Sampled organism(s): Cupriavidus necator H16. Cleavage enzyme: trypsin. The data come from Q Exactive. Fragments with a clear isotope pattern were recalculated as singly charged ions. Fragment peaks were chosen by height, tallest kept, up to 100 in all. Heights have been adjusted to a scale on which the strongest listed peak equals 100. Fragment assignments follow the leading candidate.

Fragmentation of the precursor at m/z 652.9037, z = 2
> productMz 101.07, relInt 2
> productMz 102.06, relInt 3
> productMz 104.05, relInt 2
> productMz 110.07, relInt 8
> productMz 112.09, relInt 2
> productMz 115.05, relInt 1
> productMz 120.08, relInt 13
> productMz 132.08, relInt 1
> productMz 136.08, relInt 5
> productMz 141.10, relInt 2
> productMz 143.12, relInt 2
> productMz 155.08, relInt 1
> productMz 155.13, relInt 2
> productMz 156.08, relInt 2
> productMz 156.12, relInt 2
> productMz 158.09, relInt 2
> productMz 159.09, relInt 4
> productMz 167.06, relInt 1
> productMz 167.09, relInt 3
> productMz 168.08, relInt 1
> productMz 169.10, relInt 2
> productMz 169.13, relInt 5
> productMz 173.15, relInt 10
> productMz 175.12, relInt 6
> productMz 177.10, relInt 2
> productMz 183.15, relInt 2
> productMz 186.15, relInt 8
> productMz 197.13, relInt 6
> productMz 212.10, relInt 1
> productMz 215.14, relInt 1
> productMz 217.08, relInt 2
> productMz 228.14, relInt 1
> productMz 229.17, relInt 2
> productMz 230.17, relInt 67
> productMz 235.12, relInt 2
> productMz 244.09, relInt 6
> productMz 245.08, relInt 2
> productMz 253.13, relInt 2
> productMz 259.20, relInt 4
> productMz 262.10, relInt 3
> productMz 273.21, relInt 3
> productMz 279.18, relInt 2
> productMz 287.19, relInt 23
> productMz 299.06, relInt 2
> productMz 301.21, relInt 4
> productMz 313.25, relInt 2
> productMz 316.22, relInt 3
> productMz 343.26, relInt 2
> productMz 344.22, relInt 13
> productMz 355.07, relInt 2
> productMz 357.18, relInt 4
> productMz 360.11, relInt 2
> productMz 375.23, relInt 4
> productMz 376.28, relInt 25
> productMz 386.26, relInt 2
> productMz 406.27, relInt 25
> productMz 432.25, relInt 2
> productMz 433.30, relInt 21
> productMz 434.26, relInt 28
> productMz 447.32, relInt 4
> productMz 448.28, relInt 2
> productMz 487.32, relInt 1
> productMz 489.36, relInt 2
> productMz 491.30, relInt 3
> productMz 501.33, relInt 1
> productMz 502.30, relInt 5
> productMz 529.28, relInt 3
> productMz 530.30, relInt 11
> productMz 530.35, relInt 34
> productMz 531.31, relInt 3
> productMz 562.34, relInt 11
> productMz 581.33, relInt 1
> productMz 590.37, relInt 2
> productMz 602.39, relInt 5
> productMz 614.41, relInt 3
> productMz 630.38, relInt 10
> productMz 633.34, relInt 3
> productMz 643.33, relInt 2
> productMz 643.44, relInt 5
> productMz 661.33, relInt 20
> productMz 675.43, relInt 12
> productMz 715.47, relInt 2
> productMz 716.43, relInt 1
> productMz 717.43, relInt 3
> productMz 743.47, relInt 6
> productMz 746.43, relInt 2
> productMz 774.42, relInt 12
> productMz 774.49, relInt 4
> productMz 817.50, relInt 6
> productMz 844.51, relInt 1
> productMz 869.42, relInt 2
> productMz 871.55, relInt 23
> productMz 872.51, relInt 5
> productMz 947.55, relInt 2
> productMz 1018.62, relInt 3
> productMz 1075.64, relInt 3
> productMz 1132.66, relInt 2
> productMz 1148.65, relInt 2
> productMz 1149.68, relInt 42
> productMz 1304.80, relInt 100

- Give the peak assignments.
  376.28,y(1)+
433.30,y(2)+
562.34,y(3)+
675.43,y(4)+
774.49,y(5)+
871.55,y(6)+
1018.62,y(7)+
287.19,b(1)+
434.26,b(2)+
531.31,b(3)+
630.38,b(4)+
743.47,b(5)+
872.51,b(6)+
259.20,a(1)+
406.27,a(2)+
602.39,a(4)+
715.47,a(5)+
844.51,a(6)+
1304.80,parent+
102.06,Imm-E
120.08,Imm-F
230.17,whole tag

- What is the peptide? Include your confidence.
  [+229.1629]-GFPVLEGK[+229.1629]
Certainty: 0.99

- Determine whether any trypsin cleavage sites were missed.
  No site was missed.